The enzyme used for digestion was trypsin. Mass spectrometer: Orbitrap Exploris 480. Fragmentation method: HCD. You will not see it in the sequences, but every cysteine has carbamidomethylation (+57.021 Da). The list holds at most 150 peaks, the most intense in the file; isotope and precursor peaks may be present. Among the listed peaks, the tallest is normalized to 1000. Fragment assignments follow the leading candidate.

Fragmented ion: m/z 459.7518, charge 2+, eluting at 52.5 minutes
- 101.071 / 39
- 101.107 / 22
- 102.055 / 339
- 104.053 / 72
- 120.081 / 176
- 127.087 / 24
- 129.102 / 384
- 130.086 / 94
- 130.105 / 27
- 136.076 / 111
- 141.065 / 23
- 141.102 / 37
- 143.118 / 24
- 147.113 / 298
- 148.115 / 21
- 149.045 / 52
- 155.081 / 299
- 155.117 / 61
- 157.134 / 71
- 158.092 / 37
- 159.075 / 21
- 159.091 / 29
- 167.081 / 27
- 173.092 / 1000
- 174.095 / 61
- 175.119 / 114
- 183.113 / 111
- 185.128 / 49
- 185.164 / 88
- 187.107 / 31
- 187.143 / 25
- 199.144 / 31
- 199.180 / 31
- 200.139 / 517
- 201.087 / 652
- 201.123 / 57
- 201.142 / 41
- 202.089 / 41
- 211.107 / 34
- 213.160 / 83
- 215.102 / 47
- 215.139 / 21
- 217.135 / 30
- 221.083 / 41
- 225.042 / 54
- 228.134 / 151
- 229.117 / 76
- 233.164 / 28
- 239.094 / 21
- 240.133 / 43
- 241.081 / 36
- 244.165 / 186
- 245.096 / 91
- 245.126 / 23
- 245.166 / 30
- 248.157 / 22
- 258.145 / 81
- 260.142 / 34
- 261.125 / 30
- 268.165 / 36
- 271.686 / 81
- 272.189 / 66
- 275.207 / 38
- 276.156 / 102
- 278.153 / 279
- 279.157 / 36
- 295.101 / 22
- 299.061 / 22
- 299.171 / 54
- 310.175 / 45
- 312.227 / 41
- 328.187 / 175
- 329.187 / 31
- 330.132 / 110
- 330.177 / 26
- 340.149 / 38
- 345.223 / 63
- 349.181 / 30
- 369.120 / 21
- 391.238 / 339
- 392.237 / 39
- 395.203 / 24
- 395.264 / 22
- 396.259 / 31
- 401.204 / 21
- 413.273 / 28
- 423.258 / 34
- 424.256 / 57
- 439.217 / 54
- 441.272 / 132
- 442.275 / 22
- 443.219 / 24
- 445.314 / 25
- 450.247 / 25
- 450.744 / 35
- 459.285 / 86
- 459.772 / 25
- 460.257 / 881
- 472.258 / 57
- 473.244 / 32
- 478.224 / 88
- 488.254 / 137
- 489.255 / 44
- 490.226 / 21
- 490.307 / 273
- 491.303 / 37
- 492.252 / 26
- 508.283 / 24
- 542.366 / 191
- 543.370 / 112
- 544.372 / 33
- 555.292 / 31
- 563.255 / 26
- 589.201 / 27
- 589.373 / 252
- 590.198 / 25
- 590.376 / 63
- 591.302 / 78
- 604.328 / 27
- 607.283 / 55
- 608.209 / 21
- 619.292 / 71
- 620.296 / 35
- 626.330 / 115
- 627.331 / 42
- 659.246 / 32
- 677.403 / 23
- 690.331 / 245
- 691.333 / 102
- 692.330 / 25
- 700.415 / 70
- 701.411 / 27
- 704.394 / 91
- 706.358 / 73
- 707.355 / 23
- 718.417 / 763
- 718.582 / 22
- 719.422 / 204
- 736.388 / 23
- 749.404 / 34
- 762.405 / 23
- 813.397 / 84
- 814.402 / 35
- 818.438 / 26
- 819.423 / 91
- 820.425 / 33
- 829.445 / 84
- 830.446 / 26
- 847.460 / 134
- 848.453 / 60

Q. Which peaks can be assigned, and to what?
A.
m/z 147.113: y1 +K
m/z 278.153: y2 +M
m/z 391.238: y3 +L
m/z 490.307: y4 +V
m/z 589.373: y5 +V
m/z 718.417: y6 +E
m/z 847.460: y7 +E
m/z 201.087: b2 +AE
m/z 330.132: b3 +E
m/z 129.102: y1-H2O
m/z 130.086: y1-NH3
m/z 260.142: y2-H2O
m/z 261.125: y2-NH3
m/z 829.445: y7-H2O
m/z 173.092: a2
m/z 450.744: precursor-H2O++
m/z 185.164: int(VL-CO)
m/z 199.144: int(VV)
m/z 201.123: int(EV-CO)
m/z 211.107: int(EV-H2O)
m/z 213.160: int(VL)
m/z 229.117: int(EV)
m/z 310.175: int(EVV-H2O)
m/z 312.227: int(VVL)
m/z 328.187: int(EVV)
m/z 441.272: int(EVVL)
m/z 101.107: immonium K
m/z 102.055: immonium E
m/z 104.053: immonium M
m/z 130.105: y1-H2O isotope
m/z 148.115: y1 isotope
m/z 174.095: a2 isotope
m/z 202.089: b2 isotope
m/z 279.157: y2 isotope
m/z 329.187: int(EVV) isotope
m/z 442.275: int(EVVL) isotope
m/z 590.376: y5 isotope
m/z 719.422: y6 isotope
m/z 830.446: y7-H2O isotope

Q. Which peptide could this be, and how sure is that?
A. AEEVVLMK
Estimated probability: 99%
Lower-ranked matches: none
Likely also present: NLAMPM(+15.99)PK/2 at m/z 459.23, with b2 228.134, y2 244.165, b3 299.171, y4 488.254, y5 619.292, y6 690.331